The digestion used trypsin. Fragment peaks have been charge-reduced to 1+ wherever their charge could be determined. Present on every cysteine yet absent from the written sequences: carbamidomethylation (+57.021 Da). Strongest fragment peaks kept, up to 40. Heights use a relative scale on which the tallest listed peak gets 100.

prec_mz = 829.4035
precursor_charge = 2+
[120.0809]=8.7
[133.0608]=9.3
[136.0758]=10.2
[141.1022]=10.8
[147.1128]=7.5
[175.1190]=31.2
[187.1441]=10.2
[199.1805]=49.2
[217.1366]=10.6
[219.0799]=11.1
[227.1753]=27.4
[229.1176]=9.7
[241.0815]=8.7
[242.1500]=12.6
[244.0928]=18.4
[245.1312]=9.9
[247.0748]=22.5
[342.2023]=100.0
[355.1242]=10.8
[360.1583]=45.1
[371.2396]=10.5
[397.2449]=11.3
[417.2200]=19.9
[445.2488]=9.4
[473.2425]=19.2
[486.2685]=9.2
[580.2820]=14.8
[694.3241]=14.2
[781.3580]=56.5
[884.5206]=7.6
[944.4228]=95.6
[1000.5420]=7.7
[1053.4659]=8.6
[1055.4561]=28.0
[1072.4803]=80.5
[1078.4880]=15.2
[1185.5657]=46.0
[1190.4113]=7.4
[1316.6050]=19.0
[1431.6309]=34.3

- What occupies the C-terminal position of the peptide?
  Arginine [R].

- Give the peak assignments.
  175.12 (y(1)), 417.22 (y(4)), 580.28 (y(5)), 694.32 (y(6)), 781.36 (y(7)), 944.42 (y(8)), 1072.48 (y(9)), 1185.57 (y(10)), 1316.61 (y(11)), 1431.63 (y(12)), 227.18 (b(2)), 342.20 (b(3)), 473.24 (b(4)), 1055.46 (y(9)-NH3), 199.18 (a(2)), 445.25 (a(4)), 217.14 (int(ML-CO)), 219.08 (int(DM-CO)), 229.12 (int(LD)), 242.15 (int(LQ)), 245.13 (int(ML)), 247.07 (int(DM)), 360.16 (int(LDM)), 136.08 (Imm-Y)

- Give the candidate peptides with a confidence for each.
  - ILDMLQYSNYGANR - firm, 99%

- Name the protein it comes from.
  Geranylgeranyl transferase type-1 subunit beta (SFRICE_022715, A0A2H1VLZ2, Spodoptera frugiperda), residues 268 to 281 (other genes whose proteins hold it: 1).